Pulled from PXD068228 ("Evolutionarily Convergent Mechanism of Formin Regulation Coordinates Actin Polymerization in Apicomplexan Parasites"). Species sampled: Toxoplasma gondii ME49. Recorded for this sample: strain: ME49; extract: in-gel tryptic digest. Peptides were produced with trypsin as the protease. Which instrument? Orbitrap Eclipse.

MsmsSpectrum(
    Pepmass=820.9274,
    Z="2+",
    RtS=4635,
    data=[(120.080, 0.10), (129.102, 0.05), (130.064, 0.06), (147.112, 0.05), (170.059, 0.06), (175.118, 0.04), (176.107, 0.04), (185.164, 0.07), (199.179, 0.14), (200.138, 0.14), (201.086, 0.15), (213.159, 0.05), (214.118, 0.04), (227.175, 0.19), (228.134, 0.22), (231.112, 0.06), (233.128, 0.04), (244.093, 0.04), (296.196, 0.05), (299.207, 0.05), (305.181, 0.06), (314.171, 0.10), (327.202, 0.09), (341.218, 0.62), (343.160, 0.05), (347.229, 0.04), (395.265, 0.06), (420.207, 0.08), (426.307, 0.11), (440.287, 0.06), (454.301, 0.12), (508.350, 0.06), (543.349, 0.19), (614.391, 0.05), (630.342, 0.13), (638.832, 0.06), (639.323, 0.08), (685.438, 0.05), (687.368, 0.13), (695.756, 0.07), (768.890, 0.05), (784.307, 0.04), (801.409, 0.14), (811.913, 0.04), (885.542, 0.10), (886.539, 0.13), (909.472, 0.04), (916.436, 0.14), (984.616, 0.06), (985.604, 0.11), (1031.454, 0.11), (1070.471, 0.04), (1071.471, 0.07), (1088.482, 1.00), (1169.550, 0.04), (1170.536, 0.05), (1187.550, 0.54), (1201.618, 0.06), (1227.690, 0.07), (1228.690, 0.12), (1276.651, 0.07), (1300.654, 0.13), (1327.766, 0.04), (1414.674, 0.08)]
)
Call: LLNLVGDDNGPLDASK (prob. 0.99)
Modifications: none
Calculated mass: 1639.8417 Da
Mass error: -0.9 ppm
Matched intensity: 63%
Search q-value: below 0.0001
Protein's organism: Toxoplasma gondii
Precursor neutral mass: 1639.840 Da
Peak identities:
147.11	y(1) +K
305.18	y(3) +AS
420.21	y(4) +D
630.34	y(6) +PL
687.37	y(7) +G
801.41	y(8) +N
916.44	y(9) +D
1031.45	y(10) +D
1088.48	y(11) +G
1187.55	y(12) +V
1414.67	y(14) +NL
227.18	b(2) +LL
341.22	b(3) +N
454.30	b(4) +L
129.10	y(1)-H2O
1070.47	y(11)-H2O
1169.55	y(12)-H2O
199.18	a(2)
426.31	a(4)
811.91	precursor-H2O^2
185.16	LV-CO internal
200.14	LN-CO internal
213.16	LV internal
228.13	LN internal
327.20	NLV internal
440.29	LNLV internal